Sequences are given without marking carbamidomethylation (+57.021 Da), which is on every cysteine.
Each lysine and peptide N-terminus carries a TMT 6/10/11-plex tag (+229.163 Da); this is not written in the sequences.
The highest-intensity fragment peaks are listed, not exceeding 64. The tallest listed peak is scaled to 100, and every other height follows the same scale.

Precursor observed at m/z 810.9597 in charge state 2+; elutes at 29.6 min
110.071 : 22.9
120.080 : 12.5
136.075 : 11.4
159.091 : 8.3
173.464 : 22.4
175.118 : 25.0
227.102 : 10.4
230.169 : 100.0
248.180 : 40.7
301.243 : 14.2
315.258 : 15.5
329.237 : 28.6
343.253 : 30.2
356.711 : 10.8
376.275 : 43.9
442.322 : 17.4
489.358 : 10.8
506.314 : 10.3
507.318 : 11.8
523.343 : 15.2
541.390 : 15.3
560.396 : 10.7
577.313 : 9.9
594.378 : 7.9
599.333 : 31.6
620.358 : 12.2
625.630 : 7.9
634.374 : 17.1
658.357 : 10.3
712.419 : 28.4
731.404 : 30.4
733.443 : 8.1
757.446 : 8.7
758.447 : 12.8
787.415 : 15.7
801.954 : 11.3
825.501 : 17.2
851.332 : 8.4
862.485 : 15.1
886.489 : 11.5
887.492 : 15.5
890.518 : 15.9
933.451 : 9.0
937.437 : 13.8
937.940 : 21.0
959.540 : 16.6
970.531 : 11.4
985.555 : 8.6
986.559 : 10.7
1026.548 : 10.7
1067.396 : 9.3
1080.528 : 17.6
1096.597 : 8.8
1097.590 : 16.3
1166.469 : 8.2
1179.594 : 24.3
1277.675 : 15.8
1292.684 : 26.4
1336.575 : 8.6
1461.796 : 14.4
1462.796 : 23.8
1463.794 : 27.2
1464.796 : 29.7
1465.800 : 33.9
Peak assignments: {"y1": 175.118, "y6": 731.404, "y8": 933.451, "y9": 1080.528, "y10": 1179.594, "y11": 1292.684, "b1": 329.237, "b2": 442.322, "b3": 541.390, "b6": 890.518, "b7-H2O": 959.540, "a1": 301.243, "parent-H2O(2+)": 801.954, "Imm-F": 120.080, "tag ion": 230.169}
Ranking:
* VIVFSDSLNIER	99%
Mods: only the fixed ones; Monoisotopic mass: 1619.9086 Da; Precursor error: -2.3 ppm; Matched intensity: 32%; Bond coverage: 6 of 11; Protein: nicotinate phosphoribosyltransferase (CTHT_0058370, G0SCT6); Location: 370-381; Protein's organism: Chaetomium thermophilum; Residues whose order the peaks leave open: S5-D6, S7-E11

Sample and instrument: The sample was prepared from Thermochaetoides thermophila. Sample details: strain: CGMCC 3.17990; material: mycelium; medium: CCM medium; time: 3 days growth; temperature: 30, 50 and 55 °C mixed in one TMT set; fraction: 8. Protease used: trypsin. The spectra come from Q Exactive Plus, and fragmentation was by HCD.